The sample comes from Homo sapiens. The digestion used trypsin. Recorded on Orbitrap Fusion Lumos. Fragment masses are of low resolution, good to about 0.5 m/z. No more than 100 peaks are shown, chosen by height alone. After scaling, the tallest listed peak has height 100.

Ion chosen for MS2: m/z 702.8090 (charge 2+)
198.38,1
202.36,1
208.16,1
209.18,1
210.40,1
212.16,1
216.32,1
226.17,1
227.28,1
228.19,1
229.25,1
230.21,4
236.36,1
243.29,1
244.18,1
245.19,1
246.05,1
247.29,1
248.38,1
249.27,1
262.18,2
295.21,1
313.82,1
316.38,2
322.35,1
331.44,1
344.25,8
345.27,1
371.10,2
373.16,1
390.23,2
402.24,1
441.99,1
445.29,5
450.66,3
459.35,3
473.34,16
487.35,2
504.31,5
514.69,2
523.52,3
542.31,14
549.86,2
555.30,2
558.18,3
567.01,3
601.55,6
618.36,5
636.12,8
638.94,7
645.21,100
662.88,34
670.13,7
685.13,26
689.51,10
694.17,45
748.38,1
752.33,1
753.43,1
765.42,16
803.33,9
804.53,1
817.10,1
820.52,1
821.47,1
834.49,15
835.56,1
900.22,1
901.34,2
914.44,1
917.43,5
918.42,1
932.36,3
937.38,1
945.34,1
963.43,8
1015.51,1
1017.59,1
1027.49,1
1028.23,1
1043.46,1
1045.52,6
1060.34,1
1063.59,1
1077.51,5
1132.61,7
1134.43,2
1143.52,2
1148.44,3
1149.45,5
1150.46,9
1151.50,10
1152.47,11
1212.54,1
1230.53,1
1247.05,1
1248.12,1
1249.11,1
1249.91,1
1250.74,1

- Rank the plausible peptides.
  1. [+229.1629]-NES[+79.9663]FNNQSR	near certain, 99%

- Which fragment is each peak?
  y2: 262.18
b1: 344.25
y3: 390.23
a2: 445.29
b2: 473.34
y4: 504.31
b3-H3PO4: 542.31
y5: 618.36
b4-H3PO4: 689.51
p-H2O++: 694.17
y6: 765.42
b5-H3PO4: 803.33
b5-H3PO4 isotope: 804.53
y7-H3PO4: 834.49
y7-H3PO4 isotope: 835.56
b5: 901.34
b6-H3PO4: 917.43
b6-H3PO4 isotope: 918.42
y7: 932.36
y8-H3PO4: 963.43
b7-H3PO4: 1045.52
b8-H3PO4: 1132.61

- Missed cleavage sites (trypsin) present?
  No missed cleavages.

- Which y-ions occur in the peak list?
  y2, y3, y4, y5, y6 and y7.

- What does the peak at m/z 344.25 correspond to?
  At m/z 344.25: b1, corresponding to the first residue (N), charge 1+.